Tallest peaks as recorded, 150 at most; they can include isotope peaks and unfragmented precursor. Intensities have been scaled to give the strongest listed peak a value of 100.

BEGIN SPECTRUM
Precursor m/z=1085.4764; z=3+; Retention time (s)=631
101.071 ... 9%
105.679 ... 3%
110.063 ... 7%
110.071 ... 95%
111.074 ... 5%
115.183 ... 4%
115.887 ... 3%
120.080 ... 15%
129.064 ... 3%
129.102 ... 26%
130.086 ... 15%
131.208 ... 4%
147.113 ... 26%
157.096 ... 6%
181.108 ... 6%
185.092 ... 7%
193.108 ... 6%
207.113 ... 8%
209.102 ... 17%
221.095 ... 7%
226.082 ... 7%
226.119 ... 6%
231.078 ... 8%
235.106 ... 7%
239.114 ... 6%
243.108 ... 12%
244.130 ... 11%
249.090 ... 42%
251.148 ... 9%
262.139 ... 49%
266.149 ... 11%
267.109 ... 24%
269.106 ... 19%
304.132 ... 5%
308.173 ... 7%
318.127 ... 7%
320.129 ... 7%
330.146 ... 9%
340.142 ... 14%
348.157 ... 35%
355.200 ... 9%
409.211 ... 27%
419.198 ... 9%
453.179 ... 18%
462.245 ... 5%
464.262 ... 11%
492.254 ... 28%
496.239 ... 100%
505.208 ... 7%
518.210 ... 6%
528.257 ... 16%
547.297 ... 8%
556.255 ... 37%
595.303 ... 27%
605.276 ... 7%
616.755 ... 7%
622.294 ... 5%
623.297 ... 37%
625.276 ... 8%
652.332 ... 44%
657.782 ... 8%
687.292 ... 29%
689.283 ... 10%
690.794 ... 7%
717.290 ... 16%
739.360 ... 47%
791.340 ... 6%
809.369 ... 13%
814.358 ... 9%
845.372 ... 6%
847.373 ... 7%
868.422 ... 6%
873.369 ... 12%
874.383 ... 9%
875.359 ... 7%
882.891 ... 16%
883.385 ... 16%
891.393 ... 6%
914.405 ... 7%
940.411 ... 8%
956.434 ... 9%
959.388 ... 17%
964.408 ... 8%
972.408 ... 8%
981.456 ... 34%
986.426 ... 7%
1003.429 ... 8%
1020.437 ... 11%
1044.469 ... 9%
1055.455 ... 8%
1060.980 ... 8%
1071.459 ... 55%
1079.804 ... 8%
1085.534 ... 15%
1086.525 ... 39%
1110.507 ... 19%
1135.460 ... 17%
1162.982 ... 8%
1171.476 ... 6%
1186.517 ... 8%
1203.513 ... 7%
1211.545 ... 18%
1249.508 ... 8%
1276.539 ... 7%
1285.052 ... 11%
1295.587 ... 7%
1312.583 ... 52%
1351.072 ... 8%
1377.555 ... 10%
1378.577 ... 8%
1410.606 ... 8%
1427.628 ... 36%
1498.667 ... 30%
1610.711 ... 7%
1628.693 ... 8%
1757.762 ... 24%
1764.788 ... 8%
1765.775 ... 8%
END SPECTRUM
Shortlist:
  M[+15.9949]TVAHMWFDNQIHEADTTENQSGVSFDK	confident
Calculated monoisotopic mass: 3253.4081 Da; Precursor mass error: -0.2 ppm; Share of listed intensity explained: 71%; Backbone bonds with an ion: 25 of 27; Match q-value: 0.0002; Order not shown by the fragments: M1-T2, N20-Q21
Labelled peaks:
101.071 → imm(Q)
110.071 → imm(H)
111.074 → imm(H) 13C
120.080 → imm(F)
129.102 → y(1)-H2O
130.086 → y(1)-NH3
147.113 → y(1)
157.096 → GV internal
181.108 → AH-CO internal
185.092 → b(2)-CH4SO
207.113 → SF-CO internal
209.102 → AH internal
221.095 → a(2)
231.078 → b(2)-H2O
235.106 → SF internal
239.114 → HE-CO internal
243.108 → NQ internal
244.130 → y(2)-H2O
249.090 → b(2)
251.148 → IH internal
262.139 → y(2)
267.109 → HE internal
269.106 → HM internal
308.173 → VAH internal
318.127 → MW internal
330.146 → b(3)-H2O
340.142 → AHM internal
348.157 → b(3)
355.200 → b(4)-CH4SO
409.211 → y(3)
419.198 → b(4)
492.254 → b(5)-CH4SO
496.239 → y(4)
528.257 → a(5)
556.255 → b(5)
595.303 → y(5)
616.755 → b(10)-NH3 2+
623.297 → b(6)-CH4SO
652.332 → y(6)
687.292 → b(6)
689.283 → b(11) 2+
739.360 → y(7)
814.358 → b(13) 2+
845.372 → a(7)
873.369 → b(7)
874.383 → y(16)-NH3 2+
882.891 → y(16) 2+
883.385 → y(16) 2+ 13C
914.405 → b(15) 2+
981.456 → y(9)
1020.437 → b(8)
1079.804 → p-NH3 3+
1110.507 → y(10)
1135.460 → b(9)
1211.545 → y(11)
1249.508 → b(10)
1295.587 → y(12)-NH3
1312.583 → y(12)
1377.555 → b(11)
1410.606 → y(13)-NH3
1427.628 → y(13)
1498.667 → y(14)
1610.711 → b(13)-NH3
1764.788 → y(16)

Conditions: Conditions of this sample: material: cells. The proteins underwent trypsin digestion. For these measurements the instrument was Orbitrap Fusion Lumos.